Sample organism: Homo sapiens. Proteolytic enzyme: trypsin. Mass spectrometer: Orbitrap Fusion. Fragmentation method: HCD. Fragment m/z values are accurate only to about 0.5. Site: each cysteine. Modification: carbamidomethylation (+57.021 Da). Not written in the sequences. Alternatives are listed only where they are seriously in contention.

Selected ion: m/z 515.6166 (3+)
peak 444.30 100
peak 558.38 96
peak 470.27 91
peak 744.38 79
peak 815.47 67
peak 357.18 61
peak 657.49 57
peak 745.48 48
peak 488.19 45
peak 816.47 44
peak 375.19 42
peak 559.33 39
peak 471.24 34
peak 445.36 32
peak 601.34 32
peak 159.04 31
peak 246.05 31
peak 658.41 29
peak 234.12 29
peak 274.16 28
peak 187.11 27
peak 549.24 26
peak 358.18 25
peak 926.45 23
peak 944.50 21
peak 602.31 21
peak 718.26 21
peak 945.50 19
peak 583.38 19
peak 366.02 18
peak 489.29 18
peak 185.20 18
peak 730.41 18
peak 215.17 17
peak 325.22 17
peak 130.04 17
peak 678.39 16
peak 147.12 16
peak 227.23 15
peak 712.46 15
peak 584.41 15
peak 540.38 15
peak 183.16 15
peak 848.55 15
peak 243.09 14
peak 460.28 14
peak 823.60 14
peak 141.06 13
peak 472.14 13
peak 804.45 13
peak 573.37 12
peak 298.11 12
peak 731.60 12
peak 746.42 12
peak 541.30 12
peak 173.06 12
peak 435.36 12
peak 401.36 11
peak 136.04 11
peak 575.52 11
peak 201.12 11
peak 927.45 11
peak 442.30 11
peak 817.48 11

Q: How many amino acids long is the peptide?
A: Its length is 14 residues.

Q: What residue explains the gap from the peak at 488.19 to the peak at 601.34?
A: Observed difference: 113.15. Matching residue: leucine or isoleucine (L/I). Residue mass: 113.08.

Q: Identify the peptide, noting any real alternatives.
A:
#1 CLTIIEASVNPISK (very strong, 99%)

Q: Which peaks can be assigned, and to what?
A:
444.30  y4
558.38  y5
470.27  b4-H2O
744.38  y7
815.47  y8
357.18  b3-H2O
657.49  y6
745.48  y7 13C
488.19  b4
816.47  y8 13C
375.19  b3
559.33  y5 13C
471.24  b4-H2O 13C
445.36  y4 13C
601.34  b5
246.05  a2
658.41  y6 13C
234.12  y2
274.16  b2
944.50  y9
583.38  b5-H2O
489.29  b4 13C
730.41  b6
147.12  y1
460.28  a4
573.37  a5
401.36  b7^2+